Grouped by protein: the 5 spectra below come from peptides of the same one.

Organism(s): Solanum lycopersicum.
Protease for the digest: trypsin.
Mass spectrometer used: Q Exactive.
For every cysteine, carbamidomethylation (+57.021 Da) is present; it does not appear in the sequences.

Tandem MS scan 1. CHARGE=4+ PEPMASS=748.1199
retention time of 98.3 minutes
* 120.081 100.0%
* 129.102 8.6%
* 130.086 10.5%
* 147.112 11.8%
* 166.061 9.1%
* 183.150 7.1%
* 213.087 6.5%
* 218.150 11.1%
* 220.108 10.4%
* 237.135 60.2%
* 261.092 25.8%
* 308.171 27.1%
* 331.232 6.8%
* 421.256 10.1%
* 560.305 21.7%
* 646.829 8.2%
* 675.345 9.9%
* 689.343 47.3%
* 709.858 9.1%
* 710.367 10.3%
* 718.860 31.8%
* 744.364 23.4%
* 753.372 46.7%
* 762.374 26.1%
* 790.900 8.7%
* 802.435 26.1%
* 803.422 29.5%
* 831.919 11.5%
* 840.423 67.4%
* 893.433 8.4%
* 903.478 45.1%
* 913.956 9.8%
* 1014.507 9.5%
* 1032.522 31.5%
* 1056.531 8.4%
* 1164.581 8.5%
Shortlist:
#1 VHALTDGRDVLDGSSVGFMETLENDLAK: 0.99
Ion assignments: 147.112 is y1; 218.150 is y2; 331.232 is y3; 560.305 is y5; 689.343 is y6; 802.435 is y7; 903.478 is y8; 1032.522 is y9; 237.135 is b2; 308.171 is b3; 421.256 is b4; 646.829 is b12++; 675.345 is b13++; 718.860 is b14++; 762.374 is b15++; 840.423 is b17++; 913.956 is b18++; 129.102 is y1-H2O; 130.086 is y1-NH3; 1014.507 is y9-H2O; 709.858 is b14-H2O++; 753.372 is b15-H2O++; 831.919 is b17-NH3++; 261.092 is int. ME; 120.081 is F immonium

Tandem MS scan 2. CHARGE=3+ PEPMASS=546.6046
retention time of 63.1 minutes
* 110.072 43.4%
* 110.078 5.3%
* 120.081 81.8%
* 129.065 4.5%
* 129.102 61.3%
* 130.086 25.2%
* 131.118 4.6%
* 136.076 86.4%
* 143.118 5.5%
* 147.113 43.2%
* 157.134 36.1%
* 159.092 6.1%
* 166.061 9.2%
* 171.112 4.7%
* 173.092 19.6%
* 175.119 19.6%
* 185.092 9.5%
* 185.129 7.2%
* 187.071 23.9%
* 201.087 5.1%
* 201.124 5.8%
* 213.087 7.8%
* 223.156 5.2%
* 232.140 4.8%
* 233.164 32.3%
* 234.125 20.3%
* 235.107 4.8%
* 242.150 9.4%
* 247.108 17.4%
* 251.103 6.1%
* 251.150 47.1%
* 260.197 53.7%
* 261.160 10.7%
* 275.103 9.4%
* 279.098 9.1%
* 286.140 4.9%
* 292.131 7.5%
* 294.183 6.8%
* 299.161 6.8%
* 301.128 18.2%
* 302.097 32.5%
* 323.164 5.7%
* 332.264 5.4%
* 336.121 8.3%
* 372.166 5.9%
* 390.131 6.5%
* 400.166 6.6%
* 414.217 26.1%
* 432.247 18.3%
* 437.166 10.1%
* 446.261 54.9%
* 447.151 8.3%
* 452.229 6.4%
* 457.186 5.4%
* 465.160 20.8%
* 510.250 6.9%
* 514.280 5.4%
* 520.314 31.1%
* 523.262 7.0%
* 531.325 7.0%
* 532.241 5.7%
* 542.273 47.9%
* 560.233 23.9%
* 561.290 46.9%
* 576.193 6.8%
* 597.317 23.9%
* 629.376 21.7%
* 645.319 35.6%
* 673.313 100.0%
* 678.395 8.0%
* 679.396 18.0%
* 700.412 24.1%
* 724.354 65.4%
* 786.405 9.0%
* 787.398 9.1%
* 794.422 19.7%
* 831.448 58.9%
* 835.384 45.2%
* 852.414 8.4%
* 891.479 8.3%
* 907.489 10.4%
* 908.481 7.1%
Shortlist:
#1 IHYAGMLQYDGELK: 0.99
Ion assignments: 147.113 is y1; 260.197 is y2; 446.261 is y4; 561.290 is y5; 724.354 is y6; 852.414 is y7; 251.150 is b2; 414.217 is b3; 542.273 is b5; 673.313 is b6; 786.405 is b7; 129.102 is y1-H2O; 130.086 is y1-NH3; 835.384 is y7-NH3; 234.125 is b4-H2O++; 223.156 is a2; 514.280 is a5; 645.319 is a6; 129.065 is int. AG; 187.071 is int. GE; 235.107 is int. YA; 242.150 is int. LQ; 251.103 is int. YD-CO; 279.098 is int. YD; 292.131 is int. QY; 301.128 is int. HY; 302.097 is int. DGE; 336.121 is int. YDG; 372.166 is int. HYA; 465.160 is int. YDGE; 110.072 is H immonium; 136.076 is Y immonium

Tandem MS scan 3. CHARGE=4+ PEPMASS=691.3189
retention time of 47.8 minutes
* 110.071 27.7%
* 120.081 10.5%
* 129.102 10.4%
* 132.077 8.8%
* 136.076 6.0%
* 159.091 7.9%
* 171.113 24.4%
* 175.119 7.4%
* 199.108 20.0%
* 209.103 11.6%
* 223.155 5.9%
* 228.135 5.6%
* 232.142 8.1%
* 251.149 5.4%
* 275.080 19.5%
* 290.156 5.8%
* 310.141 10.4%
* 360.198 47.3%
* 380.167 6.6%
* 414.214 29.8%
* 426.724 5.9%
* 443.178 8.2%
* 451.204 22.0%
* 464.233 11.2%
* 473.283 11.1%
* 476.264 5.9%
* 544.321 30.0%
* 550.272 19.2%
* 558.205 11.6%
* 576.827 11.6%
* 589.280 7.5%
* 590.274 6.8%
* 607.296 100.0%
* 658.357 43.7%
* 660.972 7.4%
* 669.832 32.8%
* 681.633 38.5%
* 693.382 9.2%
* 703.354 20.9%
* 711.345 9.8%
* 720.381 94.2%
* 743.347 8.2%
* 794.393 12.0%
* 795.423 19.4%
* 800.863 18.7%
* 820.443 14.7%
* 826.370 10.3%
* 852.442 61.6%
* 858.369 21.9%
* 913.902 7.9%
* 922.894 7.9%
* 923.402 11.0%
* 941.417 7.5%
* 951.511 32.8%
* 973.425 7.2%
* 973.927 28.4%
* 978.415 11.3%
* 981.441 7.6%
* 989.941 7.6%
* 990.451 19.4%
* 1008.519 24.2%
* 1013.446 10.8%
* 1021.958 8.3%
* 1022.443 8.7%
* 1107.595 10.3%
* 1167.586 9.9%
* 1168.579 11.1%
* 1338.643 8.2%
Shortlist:
#1 AHGNAVGLPTEDDM(+15.99)GNSEVGHNALGAGR: 0.99
Ion assignments: 175.119 is y1; 232.142 is y2; 360.198 is y4; 473.283 is y5; 544.321 is y6; 658.357 is y7; 795.423 is y8; 852.442 is y9; 426.724 is y9++; 951.511 is y10; 476.264 is y10++; 1167.586 is y12; 1338.643 is y14; 669.832 is y14++; 743.347 is y15++; 800.863 is y16++; 858.369 is y17++; 922.894 is y18++; 973.425 is y19++; 681.633 is y20+++; 209.103 is b2; 380.167 is b4; 451.204 is b5; 550.272 is b6; 607.296 is b7; 720.381 is b8; 711.345 is y15-CH4SO++; 826.370 is y17-CH4SO++; 941.417 is y19-CH4SO++; 589.280 is b7-H2O; 590.274 is b7-NH3; 703.354 is b8-NH3; 171.113 is int. AV; 199.108 is int. PT; 228.135 is int. AVG; 443.178 is int. PTED; 558.205 is int. PTEDD; 110.071 is H immonium; 923.402 is y18++ M+1

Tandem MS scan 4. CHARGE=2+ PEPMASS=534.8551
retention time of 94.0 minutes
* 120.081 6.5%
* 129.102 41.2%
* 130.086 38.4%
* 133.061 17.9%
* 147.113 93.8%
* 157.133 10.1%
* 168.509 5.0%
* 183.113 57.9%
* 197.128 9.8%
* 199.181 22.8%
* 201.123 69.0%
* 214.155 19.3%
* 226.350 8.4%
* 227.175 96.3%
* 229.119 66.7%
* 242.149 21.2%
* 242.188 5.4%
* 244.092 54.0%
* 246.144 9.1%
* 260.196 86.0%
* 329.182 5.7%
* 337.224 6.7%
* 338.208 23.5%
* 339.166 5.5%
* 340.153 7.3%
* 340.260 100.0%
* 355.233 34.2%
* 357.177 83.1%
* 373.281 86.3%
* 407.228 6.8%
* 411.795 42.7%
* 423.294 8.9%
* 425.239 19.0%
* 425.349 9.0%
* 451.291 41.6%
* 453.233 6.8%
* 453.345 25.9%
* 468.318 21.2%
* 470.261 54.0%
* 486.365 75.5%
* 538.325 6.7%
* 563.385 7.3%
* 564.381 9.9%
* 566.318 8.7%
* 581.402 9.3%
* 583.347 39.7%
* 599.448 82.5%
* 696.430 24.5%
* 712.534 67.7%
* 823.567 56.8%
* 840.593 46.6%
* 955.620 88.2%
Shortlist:
#1 LDQLLLLLK: 0.99
Ion assignments: 147.113 is y1; 260.196 is y2; 373.281 is y3; 486.365 is y4; 599.448 is y5; 712.534 is y6; 840.593 is y7; 955.620 is y8; 229.119 is b2; 357.177 is b3; 470.261 is b4; 583.347 is b5; 696.430 is b6; 129.102 is y1-H2O; 130.086 is y1-NH3; 242.188 is y2-H2O; 823.567 is y7-NH3; 339.166 is b3-H2O; 340.153 is b3-NH3; 453.233 is b4-NH3; 566.318 is b5-NH3; 201.123 is a2; 329.182 is a3; 199.181 is int. LL-CO; 214.155 is int. QL-CO; 227.175 is int. LL; 242.149 is int. QL; 244.092 is int. DQ; 340.260 is int. LLL; 355.233 is int. QLL; 453.345 is int. LLLL; 468.318 is int. QLLL

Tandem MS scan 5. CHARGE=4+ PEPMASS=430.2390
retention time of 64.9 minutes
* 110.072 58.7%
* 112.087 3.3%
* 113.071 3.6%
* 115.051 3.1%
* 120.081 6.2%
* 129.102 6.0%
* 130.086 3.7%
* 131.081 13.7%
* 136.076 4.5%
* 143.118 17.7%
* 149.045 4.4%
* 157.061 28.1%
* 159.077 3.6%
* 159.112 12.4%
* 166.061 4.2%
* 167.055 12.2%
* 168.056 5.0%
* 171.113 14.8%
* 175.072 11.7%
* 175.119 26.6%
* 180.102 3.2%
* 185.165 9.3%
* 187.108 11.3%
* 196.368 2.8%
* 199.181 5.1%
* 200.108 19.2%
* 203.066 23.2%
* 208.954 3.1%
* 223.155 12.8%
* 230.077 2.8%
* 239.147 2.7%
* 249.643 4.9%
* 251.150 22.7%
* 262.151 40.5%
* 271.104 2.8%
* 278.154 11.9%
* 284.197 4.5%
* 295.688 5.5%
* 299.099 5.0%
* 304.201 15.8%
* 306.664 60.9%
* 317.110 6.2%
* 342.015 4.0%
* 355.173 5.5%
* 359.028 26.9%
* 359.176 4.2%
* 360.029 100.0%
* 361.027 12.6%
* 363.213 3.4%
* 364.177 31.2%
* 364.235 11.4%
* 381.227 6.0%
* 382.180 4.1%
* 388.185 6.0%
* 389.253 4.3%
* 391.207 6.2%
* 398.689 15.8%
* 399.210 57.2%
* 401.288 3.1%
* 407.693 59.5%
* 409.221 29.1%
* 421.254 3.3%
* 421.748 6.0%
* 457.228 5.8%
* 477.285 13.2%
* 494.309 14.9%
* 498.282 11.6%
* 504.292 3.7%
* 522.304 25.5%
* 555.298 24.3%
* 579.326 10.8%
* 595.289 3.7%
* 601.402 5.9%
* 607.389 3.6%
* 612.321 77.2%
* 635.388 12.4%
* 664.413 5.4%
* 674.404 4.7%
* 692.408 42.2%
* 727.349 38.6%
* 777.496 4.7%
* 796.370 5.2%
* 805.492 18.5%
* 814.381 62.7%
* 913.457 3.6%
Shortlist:
#1 GTLHLIGLVSDGGVHSR: 0.99
Ion assignments: 175.119 is y1; 262.151 is y2; 399.210 is y3; 200.108 is y3++; 498.282 is y4; 249.643 is y4++; 555.298 is y5; 278.154 is y5++; 612.321 is y6; 306.664 is y6++; 727.349 is y7; 364.177 is y7++; 814.381 is y8; 407.693 is y8++; 913.457 is y9; 457.228 is y9++; 159.077 is b2; 409.221 is b4; 522.304 is b5; 635.388 is b6; 692.408 is b7; 805.492 is b8; 382.180 is y3-NH3; 595.289 is y6-NH3; 355.173 is y7-H2O++; 796.370 is y8-H2O; 398.689 is y8-H2O++; 391.207 is b4-H2O; 504.292 is b5-H2O; 674.404 is b7-H2O; 131.081 is a2; 381.227 is a4; 494.309 is a5; 607.389 is a6; 664.413 is a7; 777.496 is a8; 115.051 is int. GG; 143.118 is int. IG-CO; 159.112 is int. VS-CO; 171.113 is int. IG; 175.072 is int. SD-CO; 187.108 is int. VS; 203.066 is int. SD; 223.155 is int. LH-CO; 230.077 is int. DGG; 251.150 is int. LH; 284.197 is int. LIG; 317.110 is int. SDGG; 364.235 is int. LHL; 421.254 is int. HLIG; 110.072 is H immonium; 112.087 is R-NH3 immonium

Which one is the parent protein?
phosphoglycerate mutase (2,3-diphosphoglycerate-independent) (LOC101248497, A0A3Q7H9K1).

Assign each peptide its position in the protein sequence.
AHGNAVGLPTEDDMGNSEVGHNALGAGR (65-92), GTLHLIGLVSDGGVHSR (126-142), LDQLLLLLK (143-151), VHALTDGRDVLDGSSVGFMETLENDLAK (163-190), IHYAGMLQYDGELK (313-326).

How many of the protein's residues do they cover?
A total of 96 of 559 residues (17%).